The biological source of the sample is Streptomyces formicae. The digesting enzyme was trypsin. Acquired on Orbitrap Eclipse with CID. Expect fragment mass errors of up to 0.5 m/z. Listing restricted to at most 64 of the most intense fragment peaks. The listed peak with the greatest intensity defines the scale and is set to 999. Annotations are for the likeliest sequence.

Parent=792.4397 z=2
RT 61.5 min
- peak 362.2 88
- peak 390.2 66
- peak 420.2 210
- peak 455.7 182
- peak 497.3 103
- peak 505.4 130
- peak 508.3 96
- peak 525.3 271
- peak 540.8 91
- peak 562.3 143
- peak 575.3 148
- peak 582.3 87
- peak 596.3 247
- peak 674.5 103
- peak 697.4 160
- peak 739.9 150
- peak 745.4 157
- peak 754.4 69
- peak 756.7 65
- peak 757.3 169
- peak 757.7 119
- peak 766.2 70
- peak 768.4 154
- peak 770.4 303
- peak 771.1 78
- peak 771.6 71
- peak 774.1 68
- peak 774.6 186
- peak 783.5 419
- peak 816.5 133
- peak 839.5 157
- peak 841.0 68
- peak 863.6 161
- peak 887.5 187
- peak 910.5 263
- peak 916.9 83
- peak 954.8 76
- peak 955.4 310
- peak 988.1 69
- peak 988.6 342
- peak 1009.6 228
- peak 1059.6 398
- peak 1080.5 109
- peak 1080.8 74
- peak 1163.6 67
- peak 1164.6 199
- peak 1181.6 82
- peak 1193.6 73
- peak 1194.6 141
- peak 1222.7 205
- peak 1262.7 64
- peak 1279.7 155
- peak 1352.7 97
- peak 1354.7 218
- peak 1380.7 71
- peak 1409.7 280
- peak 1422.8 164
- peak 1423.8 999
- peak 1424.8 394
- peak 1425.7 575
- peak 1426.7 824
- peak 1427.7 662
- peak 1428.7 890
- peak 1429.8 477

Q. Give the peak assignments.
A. 575.3 -> y5, 674.5 -> y6, 745.4 -> y7, 816.5 -> y8, 887.5 -> y9, 988.6 -> y10, 1059.6 -> y11, 1222.7 -> y12, 362.2 -> b1, 525.3 -> b2, 596.3 -> b3, 697.4 -> b4, 768.4 -> b5, 839.5 -> b6, 910.5 -> b7, 1009.6 -> b8, 1080.5 -> b9, 1181.6 -> b10, 1409.7 -> b12, 508.3 -> b2-NH3, 1163.6 -> b10-H2O, 1262.7 -> b11-H2O, 497.3 -> a2, 783.5 -> prec-H2O^2+

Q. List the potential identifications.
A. (+304.21)-GYATAAAVATVER (0.99)

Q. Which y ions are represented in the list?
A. y5, y6, y7, y8, y9, y10, y11 and y12.